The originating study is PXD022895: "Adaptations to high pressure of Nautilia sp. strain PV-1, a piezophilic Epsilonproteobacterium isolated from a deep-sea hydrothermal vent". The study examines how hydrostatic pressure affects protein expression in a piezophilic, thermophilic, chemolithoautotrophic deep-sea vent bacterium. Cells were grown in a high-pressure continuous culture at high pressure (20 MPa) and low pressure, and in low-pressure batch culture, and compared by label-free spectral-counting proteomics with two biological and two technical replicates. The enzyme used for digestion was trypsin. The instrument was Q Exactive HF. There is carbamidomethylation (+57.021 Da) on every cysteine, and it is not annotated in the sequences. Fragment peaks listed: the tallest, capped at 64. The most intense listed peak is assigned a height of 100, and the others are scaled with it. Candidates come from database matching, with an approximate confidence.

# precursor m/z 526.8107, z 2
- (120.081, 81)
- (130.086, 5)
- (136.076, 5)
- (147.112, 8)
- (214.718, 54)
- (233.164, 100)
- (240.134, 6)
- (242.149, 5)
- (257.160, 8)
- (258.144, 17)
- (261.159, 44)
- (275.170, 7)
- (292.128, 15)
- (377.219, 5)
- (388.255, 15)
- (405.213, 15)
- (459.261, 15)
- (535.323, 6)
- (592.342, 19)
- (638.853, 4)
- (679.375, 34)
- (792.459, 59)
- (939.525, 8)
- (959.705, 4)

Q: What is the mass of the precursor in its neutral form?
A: 1051.607 Da, obtained as 2 × (m/z − 1.00728).

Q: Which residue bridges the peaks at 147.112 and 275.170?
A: The step is 128.058; glutamine (Q) has residue mass 128.059 and matches it.

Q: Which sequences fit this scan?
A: LFLSGFLQK
Conf.: near certain, 99%
Other possibilities: nothing close

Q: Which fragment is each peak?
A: 147.112 y1, 275.170 y2, 388.255 y3, 535.323 y4, 592.342 y5, 679.375 y6, 792.459 y7, 939.525 y8, 261.159 b2, 130.086 y1-NH3, 257.160 y2-H2O, 258.144 y2-NH3, 233.164 a2, 242.149 LQ internal, 292.128 SGF internal, 405.213 FLSG internal, 120.081 immonium F